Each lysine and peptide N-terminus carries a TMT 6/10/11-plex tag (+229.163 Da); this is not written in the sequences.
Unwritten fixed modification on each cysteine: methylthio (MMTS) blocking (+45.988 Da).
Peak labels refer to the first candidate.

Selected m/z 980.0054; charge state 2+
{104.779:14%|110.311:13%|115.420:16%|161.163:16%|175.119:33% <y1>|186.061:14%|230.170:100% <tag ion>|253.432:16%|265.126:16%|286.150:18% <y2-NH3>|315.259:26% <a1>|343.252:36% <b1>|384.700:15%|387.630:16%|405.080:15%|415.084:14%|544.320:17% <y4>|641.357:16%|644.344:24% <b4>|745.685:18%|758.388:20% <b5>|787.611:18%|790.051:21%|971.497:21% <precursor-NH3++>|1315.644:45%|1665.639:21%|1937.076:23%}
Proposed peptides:
#1 LADDNTIGQEEIQQR - probable, 90%
Matched intensity: 47%
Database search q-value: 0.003
From protein: Spectrin alpha chain, non-erythrocytic 1 (SPTAN1, G1T346)
Neutral mass: 1957.996 Da

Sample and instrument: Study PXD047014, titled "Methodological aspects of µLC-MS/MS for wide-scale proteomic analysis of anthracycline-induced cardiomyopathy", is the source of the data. Origin (species): Oryctolagus cuniculus. Sample conditions: strain: New Zealand White; material: left ventricular myocardium; tmt channels: daunorubicin-treated and saline control, 3 animals each. Proteolysis was carried out with trypsin. Spectra were acquired by HCD fragmentation; the instrument was Q Exactive.